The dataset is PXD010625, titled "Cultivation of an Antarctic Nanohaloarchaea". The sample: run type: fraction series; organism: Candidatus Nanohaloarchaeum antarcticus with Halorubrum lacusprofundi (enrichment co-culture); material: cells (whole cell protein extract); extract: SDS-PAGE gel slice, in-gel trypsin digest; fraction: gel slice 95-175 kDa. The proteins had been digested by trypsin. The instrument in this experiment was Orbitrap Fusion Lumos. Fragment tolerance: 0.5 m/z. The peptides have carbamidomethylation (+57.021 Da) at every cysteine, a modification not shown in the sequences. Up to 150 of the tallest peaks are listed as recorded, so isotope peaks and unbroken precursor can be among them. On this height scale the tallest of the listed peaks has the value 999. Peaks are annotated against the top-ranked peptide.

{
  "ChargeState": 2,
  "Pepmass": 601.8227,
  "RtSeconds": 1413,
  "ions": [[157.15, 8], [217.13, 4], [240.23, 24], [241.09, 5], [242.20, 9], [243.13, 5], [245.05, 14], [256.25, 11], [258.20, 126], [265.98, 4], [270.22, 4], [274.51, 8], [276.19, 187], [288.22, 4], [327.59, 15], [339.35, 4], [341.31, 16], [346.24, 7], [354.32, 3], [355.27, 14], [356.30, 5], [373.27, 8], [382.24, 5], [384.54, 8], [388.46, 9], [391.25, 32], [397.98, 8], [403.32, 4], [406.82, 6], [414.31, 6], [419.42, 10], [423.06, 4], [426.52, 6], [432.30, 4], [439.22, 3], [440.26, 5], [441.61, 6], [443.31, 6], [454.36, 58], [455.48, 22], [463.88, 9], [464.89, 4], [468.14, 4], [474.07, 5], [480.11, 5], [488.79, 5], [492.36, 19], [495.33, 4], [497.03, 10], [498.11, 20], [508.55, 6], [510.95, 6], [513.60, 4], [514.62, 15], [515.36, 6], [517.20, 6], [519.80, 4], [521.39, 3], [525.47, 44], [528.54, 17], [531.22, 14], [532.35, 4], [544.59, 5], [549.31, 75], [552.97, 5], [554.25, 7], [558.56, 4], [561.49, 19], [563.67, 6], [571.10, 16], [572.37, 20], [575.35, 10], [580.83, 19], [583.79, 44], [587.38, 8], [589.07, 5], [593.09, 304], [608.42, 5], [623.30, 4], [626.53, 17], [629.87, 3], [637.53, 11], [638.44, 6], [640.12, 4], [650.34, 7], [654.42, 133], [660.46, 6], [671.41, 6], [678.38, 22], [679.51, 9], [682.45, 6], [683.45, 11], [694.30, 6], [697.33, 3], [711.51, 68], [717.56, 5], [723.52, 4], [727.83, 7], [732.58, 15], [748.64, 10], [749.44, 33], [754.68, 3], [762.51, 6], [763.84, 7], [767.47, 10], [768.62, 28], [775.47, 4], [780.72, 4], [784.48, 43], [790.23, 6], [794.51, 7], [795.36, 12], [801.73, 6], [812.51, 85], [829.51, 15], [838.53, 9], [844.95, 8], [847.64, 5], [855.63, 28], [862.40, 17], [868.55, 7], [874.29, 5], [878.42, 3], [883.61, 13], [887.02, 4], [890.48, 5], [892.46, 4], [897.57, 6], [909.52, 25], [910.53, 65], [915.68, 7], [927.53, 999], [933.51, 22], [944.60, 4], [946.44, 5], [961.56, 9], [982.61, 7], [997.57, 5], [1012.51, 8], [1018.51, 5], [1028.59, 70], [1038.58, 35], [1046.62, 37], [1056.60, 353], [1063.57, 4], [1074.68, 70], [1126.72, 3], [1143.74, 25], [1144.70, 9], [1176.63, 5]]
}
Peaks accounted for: {"258.20": "y2-18", "276.19": "y2", "391.25": "y3", "454.36": "b4", "455.48": "b4+i", "525.47": "b5", "549.31": "y5", "593.09": "parent-18^2", "654.42": "b6", "678.38": "y6", "679.51": "y6+i", "711.51": "b7", "749.44": "y7", "784.48": "a8", "812.51": "b8", "909.52": "b9-18", "910.53": "b9-17", "927.53": "b9", "933.51": "y9", "1038.58": "b10-18", "1046.62": "y10", "1056.60": "b10"}
Proposed sequence: RIALAEGTDEK
Confidence: 99%
Mods: none
Molecular formula: C50H87N15O19
Theoretical neutral mass: 1201.6303 Da
Precursor mass error: +0.5 ppm
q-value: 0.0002
Order not shown by the fragments: A3-L4